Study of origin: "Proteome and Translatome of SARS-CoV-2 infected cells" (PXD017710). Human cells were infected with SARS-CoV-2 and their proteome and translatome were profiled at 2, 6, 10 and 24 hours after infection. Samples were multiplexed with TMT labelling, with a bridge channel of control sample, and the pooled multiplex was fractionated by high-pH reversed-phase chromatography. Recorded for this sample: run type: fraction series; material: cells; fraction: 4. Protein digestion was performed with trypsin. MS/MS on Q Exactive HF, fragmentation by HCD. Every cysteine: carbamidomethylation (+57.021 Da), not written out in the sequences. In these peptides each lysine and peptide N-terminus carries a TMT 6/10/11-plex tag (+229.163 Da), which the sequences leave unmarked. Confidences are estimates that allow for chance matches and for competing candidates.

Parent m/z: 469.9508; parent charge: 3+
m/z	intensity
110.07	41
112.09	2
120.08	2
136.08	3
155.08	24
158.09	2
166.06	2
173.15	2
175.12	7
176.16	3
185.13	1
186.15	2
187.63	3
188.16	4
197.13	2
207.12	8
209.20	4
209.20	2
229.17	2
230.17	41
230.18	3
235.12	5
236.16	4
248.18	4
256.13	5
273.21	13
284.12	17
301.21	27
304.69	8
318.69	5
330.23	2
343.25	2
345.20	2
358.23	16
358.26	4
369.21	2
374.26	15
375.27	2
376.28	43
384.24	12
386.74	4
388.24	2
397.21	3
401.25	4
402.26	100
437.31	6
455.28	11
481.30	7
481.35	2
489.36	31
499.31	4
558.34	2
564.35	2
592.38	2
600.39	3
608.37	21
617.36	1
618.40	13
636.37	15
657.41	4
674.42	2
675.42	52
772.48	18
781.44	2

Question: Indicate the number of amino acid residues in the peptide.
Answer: A total of 9 residues.

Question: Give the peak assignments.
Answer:
376.28	y(1)
489.36	y(2)
618.40	y(3)
675.42	y(4)
772.48	y(5)
386.74	y(5)++
301.21	b(1)
402.26	b(2)
499.31	b(3)
636.37	b(4)
318.69	b(4)++
358.26	y(1)-H2O
600.39	y(3)-H2O
657.41	y(4)-H2O
384.24	b(2)-H2O
481.30	b(3)-H2O
273.21	a(1)
374.26	a(2)
608.37	a(4)
155.08	internal PG
207.12	internal PH-CO
235.12	internal PH
284.12	internal PGE
397.21	internal PGEL
110.07	immonium H
230.17	intact tag

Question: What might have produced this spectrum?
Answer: ATPHPGELK
Probability correct: 99%

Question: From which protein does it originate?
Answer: Leucine-rich repeat-containing protein 1 (LRRC1, Q9BTT6), residues 479 to 487.

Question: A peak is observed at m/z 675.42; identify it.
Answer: m/z 675.42 corresponds to y(4), i.e. the last 4 residues (GELK), charge 1+.

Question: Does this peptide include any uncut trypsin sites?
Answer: The peptide contains none.

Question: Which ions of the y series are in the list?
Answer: y1, y2, y3, y4 and y5.